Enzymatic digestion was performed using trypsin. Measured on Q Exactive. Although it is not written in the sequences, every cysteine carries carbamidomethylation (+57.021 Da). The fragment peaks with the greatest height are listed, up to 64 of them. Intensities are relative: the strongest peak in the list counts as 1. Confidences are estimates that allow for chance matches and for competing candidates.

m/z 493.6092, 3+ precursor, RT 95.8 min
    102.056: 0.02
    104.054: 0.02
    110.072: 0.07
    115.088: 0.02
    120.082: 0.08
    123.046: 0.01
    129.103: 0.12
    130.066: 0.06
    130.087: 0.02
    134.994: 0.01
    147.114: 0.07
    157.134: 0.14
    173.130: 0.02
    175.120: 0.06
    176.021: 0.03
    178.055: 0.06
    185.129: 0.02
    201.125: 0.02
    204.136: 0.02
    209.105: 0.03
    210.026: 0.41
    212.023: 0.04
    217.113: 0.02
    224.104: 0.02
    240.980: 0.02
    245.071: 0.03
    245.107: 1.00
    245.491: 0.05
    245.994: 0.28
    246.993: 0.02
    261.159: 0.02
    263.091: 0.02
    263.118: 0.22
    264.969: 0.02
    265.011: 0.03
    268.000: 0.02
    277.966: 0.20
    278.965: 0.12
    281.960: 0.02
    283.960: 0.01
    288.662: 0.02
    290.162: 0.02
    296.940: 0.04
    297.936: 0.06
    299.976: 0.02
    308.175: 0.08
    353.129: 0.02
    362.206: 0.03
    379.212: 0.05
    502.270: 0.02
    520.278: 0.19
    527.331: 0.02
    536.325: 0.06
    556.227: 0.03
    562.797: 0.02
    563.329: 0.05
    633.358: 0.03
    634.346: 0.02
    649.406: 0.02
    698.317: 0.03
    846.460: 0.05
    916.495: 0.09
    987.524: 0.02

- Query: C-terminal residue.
  Lysine, i.e. K.

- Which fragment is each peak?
  - 147.11: y1
- 204.14: y2
- 261.16: y3
- 362.21: y4
- 520.28: y6
- 633.36: y7
- 916.50: y9
- 987.52: y10
- 562.80: y11++
- 185.13: b2
- 563.33: b6
- 846.46: b8
- 129.10: y1-H2O
- 130.09: y1-NH3
- 502.27: y6-H2O
- 308.18: y7-H2O++
- 157.13: a2
- 379.21: internal GIHA
- 110.07: immonium H

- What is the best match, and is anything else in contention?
  1. ALGIHAPWIGTTGGK (confidence 99%)

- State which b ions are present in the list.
  b2, b6 and b8.

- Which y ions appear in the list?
  y1, y2, y3, y4, y6, y7, y9, y10 and y11.